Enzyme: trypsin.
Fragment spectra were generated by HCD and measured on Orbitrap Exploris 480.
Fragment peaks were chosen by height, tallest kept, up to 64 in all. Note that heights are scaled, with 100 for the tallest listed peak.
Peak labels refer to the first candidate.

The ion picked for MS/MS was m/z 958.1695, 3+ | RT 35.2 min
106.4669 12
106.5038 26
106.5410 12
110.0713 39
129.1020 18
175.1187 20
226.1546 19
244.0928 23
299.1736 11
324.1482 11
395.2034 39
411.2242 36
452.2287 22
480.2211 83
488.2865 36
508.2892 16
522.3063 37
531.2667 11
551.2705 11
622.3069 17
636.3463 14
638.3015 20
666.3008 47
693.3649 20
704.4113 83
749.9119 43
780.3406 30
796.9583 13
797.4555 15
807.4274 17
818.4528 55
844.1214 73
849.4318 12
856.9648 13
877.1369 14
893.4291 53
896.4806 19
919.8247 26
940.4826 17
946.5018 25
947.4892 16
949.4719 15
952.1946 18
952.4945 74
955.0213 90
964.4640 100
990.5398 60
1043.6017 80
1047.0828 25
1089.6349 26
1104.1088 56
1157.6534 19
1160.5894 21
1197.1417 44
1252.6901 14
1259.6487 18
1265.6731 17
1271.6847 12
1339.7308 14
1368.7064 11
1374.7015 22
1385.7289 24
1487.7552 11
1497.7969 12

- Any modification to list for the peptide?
  Negative.

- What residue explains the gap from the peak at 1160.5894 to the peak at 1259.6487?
  Spacing 99.0593 -> valine (V), residue mass 99.0684.

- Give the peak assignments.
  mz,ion
175.1187,y(1)
395.2034,y(3)
508.2892,y(4)
704.4113,y(6)
818.4528,y(7)
1043.6017,y(9)
522.3063,y(9)++
1157.6534,y(10)
1271.6847,y(11)
636.3463,y(11)++
1385.7289,y(12)
693.3649,y(12)++
749.9119,y(13)++
807.4274,y(14)++
856.9648,y(15)++
955.0213,y(17)++
990.5398,y(18)++
1047.0828,y(19)++
1104.1088,y(20)++
1197.1417,y(21)++
1265.6731,y(22)++
877.1369,y(23)+++
919.8247,y(25)+++
244.0928,b(3)
480.2211,b(5)
666.3008,b(6)
780.3406,b(7)
893.4291,b(8)
964.4640,b(9)
531.2667,b(10)++
1160.5894,b(11)
1259.6487,b(12)
1374.7015,b(13)
1487.7552,b(14)
1368.7064,y(12)-NH3
946.5018,y(17)-NH3++
849.4318,b(16)-H2O++
452.2287,a(5)
638.3015,a(6)
952.4945,prec-NH3+++
226.1546,internal PK
299.1736,internal NLA
324.1482,internal HW
411.2242,internal PVVD
551.2705,internal HWNL
110.0713,imm. H

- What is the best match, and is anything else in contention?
  1. DAGVHWNLAPVVDINNNPKNPVIGYR, 0.99